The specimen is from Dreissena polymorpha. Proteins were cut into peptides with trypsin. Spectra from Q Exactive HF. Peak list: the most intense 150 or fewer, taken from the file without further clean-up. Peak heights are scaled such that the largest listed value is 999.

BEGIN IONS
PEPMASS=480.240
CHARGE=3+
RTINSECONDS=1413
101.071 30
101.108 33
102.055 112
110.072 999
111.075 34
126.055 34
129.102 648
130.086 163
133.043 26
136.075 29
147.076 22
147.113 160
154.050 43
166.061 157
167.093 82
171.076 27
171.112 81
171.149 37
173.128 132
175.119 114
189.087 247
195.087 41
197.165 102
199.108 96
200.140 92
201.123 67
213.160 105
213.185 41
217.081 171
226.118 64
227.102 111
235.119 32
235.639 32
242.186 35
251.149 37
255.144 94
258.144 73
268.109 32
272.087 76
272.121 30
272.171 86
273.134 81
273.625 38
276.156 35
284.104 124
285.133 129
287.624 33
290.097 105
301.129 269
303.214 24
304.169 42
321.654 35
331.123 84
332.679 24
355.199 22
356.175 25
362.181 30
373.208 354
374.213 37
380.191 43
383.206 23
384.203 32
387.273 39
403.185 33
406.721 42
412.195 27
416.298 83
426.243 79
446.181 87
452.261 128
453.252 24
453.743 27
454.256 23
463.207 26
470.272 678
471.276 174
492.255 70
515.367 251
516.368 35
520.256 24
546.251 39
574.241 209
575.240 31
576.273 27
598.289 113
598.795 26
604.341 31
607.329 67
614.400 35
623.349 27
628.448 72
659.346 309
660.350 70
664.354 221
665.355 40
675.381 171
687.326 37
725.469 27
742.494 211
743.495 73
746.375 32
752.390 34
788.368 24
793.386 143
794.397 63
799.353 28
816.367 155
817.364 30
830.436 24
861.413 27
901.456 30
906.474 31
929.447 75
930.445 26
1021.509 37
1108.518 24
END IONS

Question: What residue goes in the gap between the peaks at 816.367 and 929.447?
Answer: It works out to 113.080, which fits leucine or isoleucine (L/I) (residue mass 113.084).

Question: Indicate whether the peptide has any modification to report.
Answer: Yes. Modification entry: carbamidomethylation on C1.

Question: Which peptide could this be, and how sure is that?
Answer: C[+57.0215]REQLELHPEK
Probability: 0.99

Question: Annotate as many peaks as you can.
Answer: 147.113 is y1 +K, 276.156 is y2 +E, 373.208 is y3 +P, 623.349 is y5 +LH, 752.390 is y6 +E, 446.181 is b3 +C[+57.0215]RE, 574.241 is b4 +Q, 287.624 is b4++, 687.326 is b5 +L, 816.367 is b6 +E, 929.447 is b7 +L, 129.102 is y1-H2O, 130.086 is y1-NH3, 258.144 is y2-H2O, 355.199 is y3-H2O, 492.255 is y4-H2O, 133.043 is a1, 788.368 is a6, 901.456 is a7, 362.181 is int ELH-H2O, 380.191 is int ELH, 101.071 is imm(Q), 101.108 is imm(K), 102.055 is imm(E), 110.072 is imm(H), 111.075 is imm(H) isotope, 374.213 is y3 isotope, 575.240 is b4 isotope, 817.364 is b6 isotope, 930.445 is b7 isotope
Further peaks fit a co-eluting peptide: KLSSDLEGHPTPR, charge 3, m/z 479.59; its peaks: 175.119 is y1, 242.186 is b2, 272.171 is y2, 470.272 is y4, 607.329 is y5, 664.354 is y6, 906.474 is y8, 1021.509 is y9